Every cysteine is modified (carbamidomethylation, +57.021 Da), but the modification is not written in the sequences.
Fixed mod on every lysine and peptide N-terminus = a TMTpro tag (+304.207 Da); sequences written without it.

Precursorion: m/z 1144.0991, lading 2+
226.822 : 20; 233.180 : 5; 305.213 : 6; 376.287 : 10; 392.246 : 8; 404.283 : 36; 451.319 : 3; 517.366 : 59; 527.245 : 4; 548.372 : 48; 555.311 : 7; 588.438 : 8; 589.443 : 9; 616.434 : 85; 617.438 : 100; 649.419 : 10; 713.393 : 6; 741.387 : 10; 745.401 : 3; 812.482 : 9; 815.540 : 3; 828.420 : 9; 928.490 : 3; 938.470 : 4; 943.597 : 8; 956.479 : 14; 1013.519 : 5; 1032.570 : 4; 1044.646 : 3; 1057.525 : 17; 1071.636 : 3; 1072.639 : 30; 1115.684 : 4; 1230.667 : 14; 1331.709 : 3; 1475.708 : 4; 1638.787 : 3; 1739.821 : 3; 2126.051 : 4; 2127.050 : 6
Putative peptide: SYWSQTPTGYYTPK (very strong)
Modified residues: only the fixed ones | Chemical formula: C95[13C]14H157N19[15N]4O30 | Calculated monoisotopic mass: 2286.1818 Da | Mass error: +0.8 ppm | Matched intensity: 31% | Backbone bonds with an ion: 11 of 13 | From protein: L,D-TPase catalytic domain-containing protein (Bd3176, Q6MII1) | Protein positions: 137-150 | Species: Bdellovibrio bacteriovorus | Residues whose order the peaks leave open: P7-T8, G9-Y10
Peak assignments: 305.213 = whole tag, 392.246 = b1, 451.319 = y1, 548.372 = y2, 555.311 = b2, 649.419 = y3, 713.393 = a3, 741.387 = b3, 812.482 = y4, 828.420 = b4, 938.470 = b5-H2O, 956.479 = b5, 1032.570 = y6, 1057.525 = b6, 1230.667 = y8, 1331.709 = y9, 1475.708 = b10, 1638.787 = b11, 1739.821 = b12

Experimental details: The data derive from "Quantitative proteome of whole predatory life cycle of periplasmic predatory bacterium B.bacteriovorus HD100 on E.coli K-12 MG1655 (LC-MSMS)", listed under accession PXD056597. Sample origin: Bdellovibrio bacteriovorus HD100. Sample details: strain: HD100 and K-12 MG1655; material: cell pellet; genotype: wild type; medium: Ca/HEPES buffer. The proteins underwent trypsin digestion. Acquired on Orbitrap Fusion Lumos.